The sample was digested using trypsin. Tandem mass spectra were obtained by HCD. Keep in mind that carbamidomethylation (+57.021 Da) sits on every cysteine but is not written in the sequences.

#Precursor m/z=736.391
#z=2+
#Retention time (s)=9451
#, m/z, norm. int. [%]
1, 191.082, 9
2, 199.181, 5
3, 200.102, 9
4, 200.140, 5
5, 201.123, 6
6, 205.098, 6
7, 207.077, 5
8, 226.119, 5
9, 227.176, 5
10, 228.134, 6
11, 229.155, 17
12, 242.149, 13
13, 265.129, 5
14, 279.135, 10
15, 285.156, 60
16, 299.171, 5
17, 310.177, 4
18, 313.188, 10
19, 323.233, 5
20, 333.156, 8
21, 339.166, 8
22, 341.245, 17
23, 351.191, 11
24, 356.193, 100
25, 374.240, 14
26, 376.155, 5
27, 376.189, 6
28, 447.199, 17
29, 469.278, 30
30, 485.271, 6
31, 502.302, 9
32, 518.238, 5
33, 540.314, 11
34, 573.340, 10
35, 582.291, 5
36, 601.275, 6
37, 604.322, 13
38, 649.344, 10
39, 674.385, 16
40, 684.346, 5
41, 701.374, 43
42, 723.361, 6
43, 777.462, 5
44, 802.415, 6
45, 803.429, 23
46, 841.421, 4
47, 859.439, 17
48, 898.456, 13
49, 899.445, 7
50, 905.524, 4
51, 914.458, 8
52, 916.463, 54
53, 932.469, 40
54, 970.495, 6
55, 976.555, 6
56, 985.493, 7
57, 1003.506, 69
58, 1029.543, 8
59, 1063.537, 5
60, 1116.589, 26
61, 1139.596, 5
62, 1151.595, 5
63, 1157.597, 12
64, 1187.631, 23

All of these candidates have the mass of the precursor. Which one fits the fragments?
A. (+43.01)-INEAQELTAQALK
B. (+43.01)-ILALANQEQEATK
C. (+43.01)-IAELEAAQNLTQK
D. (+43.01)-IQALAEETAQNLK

Pick D, (+43.01)-IQALAEETAQNLK. Counting the matched b and y ions gives 1 for A, 0 for B, 1 for C and 14 for D.

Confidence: 99%
Interpreted peaks: 200.102: QA internal | 200.140: NL-CO internal | 228.134: NL internal | 285.156: b2 | 313.188: QAL internal | 339.166: b3-NH3 | 356.193: b3 | 374.240: y3 | 469.278: b4 | 485.271: y4-NH3 | 502.302: y4 | 540.314: b5 | 573.340: y5 | 649.344: y12-H2O 2+ | 674.385: y6 | 803.429: y7 | 899.445: b8 | 914.458: y8-H2O | 932.469: y8 | 985.493: y9-H2O | 1003.506: y9 | 1116.589: y10 | 1187.631: y11